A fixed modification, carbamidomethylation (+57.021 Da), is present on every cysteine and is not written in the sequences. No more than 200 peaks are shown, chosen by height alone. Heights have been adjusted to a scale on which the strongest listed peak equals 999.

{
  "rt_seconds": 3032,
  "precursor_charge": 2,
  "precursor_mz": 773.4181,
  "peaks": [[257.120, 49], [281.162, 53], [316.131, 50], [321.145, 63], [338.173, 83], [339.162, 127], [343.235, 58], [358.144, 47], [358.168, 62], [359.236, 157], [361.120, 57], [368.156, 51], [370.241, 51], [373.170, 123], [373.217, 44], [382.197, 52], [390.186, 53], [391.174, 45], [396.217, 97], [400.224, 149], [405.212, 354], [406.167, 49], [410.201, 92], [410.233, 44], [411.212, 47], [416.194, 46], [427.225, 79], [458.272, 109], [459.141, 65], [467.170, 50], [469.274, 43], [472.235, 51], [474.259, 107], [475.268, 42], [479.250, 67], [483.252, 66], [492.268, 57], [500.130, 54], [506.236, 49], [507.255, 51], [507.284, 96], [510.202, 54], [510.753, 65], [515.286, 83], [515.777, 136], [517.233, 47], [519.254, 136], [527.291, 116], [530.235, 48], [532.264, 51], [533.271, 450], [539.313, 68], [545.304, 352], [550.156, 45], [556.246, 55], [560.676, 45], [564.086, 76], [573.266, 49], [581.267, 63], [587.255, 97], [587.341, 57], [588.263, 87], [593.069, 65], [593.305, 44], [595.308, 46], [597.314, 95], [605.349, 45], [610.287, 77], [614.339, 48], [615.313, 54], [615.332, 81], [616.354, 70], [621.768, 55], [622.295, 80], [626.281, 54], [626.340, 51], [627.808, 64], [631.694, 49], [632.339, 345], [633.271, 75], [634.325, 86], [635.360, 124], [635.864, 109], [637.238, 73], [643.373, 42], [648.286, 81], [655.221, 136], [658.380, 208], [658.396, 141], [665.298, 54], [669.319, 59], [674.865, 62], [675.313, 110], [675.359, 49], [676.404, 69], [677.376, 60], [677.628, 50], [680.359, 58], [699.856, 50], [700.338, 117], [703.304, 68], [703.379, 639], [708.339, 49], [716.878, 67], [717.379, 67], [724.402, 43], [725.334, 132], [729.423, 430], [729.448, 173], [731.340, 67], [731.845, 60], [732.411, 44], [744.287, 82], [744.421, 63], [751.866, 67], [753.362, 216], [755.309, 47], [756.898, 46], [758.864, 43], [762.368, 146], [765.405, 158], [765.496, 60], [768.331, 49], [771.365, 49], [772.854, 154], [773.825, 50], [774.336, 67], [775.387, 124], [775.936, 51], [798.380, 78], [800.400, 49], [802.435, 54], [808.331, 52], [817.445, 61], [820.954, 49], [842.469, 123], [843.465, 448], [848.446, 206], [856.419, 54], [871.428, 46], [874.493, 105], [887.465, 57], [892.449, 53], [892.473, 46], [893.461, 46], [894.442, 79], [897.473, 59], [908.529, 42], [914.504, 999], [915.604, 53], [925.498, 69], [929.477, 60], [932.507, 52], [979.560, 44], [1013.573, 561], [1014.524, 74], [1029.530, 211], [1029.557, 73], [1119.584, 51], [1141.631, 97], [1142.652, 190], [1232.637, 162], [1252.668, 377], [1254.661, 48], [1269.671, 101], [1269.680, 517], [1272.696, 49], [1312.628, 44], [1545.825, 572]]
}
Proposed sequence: LYQQVANAIADAIR 99%
Modifications: none
Formula: C68H112N20O21
Precursor error: -6.1 ppm
Protein: GntR-family transcriptional regulator (CCNA_01037, A0A0H3C702)
Organism: Caulobacter vibrioides
Neutral mass: 1544.822 Da
Order not fixed by the main ion series: A12-R14
Peaks accounted for: 359.236 [y3]; 405.212 [b3]; 474.259 [y4]; 507.284 [y10++]; 519.254 [internal-YQQV]; 527.291 [y5-H2O]; 533.271 [b4]; 545.304 [y5]; 615.313 [b5-NH3]; 626.340 [y12-H2O++]; 632.339 [b5]; 658.396 [y6]; 703.379 [b6]; 716.878 [y13++]; 717.379 [y13++ 13C]; 729.423 [y7]; 800.400 [b7-NH3]; 843.465 [y8]; 871.428 [b8-NH3]; 897.473 [y9-NH3]; 914.504 [y9]; 1013.573 [y10]; 1141.631 [y11]; 1252.668 [y12-NH3]; 1269.680 [y12]

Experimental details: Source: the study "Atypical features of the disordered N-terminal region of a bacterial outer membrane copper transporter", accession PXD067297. Sample origin: Caulobacter vibrioides NA1000. Protease: trypsin. The mass spectrometer used for acquisition was timsTOF Pro.